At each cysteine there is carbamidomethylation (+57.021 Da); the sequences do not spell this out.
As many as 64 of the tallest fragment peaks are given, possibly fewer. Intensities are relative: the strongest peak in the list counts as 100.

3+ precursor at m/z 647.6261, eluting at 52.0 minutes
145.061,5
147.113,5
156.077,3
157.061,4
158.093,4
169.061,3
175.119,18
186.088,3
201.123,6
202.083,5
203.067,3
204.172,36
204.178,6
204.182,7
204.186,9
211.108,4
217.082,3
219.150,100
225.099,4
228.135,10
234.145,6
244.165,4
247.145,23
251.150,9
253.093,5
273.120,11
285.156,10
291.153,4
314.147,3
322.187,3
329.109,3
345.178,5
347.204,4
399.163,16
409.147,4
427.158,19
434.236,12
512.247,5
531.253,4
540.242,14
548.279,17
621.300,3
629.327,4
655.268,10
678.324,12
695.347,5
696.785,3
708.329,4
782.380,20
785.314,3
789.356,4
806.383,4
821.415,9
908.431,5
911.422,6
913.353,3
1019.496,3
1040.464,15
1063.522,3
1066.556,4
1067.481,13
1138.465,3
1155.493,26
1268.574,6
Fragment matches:
y1 +R 175.119
y3 +TA 347.204
y4 +S 434.236
y5 +N 548.279
y6 +F 695.347
y7 +S 782.380
y8 +E 911.422
y9 +E 1040.464
y10 +D 1155.493
y11 +L 1268.574
b2 +FV 247.145
y1-NH3 158.093
y5-NH3 531.253
y6-NH3 678.324
y10-NH3 1138.465
a2 219.150
int NS 202.083
int SD 203.067
int ES 217.082
int DH-CO 225.099
int HL 251.150
int DH 253.093
int SSDH 427.158
First choice: FVSSDHLDEESFNSTAR
ID confidence: 99%
Calculated mass: 1939.8548 Da; Matched intensity: 55%; Backbone bonds with an ion: 11 of 16; Order taken from the database: F1-V2, S3-H6, T15-A16

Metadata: Protein digestion was performed with trypsin. What were the spectra measured on? Q Exactive.